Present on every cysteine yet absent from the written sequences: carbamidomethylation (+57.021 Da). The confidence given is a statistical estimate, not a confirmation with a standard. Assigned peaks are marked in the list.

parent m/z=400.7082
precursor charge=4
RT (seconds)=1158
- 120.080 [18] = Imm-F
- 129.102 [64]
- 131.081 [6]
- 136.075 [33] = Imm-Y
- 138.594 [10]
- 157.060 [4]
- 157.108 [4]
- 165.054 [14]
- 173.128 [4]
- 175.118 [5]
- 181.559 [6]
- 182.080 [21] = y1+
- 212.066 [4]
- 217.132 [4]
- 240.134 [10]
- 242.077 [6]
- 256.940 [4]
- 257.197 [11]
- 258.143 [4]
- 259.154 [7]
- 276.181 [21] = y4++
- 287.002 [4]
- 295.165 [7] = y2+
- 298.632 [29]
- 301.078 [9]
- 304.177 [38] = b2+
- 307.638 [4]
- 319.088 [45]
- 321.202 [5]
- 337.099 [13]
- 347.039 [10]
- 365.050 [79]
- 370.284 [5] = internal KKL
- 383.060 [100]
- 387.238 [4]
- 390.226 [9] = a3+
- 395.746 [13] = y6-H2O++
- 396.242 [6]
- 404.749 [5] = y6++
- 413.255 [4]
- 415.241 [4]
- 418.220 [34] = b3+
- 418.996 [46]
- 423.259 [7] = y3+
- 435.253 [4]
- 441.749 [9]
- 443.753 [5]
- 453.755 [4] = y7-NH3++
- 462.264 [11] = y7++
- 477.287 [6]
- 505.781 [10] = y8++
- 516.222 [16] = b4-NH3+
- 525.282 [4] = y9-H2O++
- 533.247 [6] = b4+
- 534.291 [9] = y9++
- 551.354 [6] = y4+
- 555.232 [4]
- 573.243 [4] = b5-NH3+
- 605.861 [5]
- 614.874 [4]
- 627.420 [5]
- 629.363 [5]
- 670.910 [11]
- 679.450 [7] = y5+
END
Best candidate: RFNDGSDEKKKLY, probability 99%
Modifications: none
Theoretical neutral mass: 1598.8053 Da
Error: -1.0 ppm
Intensity explained: 33%
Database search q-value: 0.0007
Protein match: ATP synthase F(1) complex subunit alpha, mitochondrial (ATP5F1A, P25705)
Residues: 231-243
Protein's organism: Homo sapiens
Termini: one end was not made by the enzyme
Residues the ladder does not order: R1-F2

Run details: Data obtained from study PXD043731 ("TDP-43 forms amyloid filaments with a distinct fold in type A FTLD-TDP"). The origin of the sample is Homo sapiens. Digestion was done with chymotrypsin. Spectra were recorded on Orbitrap Eclipse using HCD fragmentation.